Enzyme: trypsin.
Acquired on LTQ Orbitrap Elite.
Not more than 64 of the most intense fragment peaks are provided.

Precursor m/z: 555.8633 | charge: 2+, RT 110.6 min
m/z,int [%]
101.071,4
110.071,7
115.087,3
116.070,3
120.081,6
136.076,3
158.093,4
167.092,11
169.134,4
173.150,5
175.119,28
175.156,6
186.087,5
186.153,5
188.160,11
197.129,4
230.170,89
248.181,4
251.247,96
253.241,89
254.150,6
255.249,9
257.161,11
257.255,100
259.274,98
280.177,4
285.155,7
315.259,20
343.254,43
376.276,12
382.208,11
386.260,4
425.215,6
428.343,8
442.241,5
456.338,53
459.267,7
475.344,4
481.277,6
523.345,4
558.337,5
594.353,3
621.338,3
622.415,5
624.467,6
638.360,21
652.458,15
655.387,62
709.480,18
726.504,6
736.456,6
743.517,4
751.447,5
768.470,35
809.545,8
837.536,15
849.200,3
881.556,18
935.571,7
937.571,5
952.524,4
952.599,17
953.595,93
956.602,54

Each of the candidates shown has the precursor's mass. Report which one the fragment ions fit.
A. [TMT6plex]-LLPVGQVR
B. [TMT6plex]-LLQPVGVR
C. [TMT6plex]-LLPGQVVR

Choice A ([TMT6plex]-LLPVGQVR). Count the b and y ions that match: 10 for A, 6 for B and 7 for C.

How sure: high
Fragment assignments: y1 at 175.119, y4 at 459.267, y5 at 558.337, y6 at 655.387, y7 at 768.470, b1 at 343.254, b2 at 456.338, b4 at 652.458, b5 at 709.480, b6 at 837.536, y1-NH3 at 158.093, y2-NH3 at 257.161, y4-NH3 at 442.241, y6-NH3 at 638.360, y7-NH3 at 751.447, a1 at 315.259, a2 at 428.343, a4 at 624.467, a6 at 809.545, int PVG at 254.150, int VGQ at 285.155, int PVGQ at 382.208, int PVGQV at 481.277, imm(Q) at 101.071, intact tag at 230.170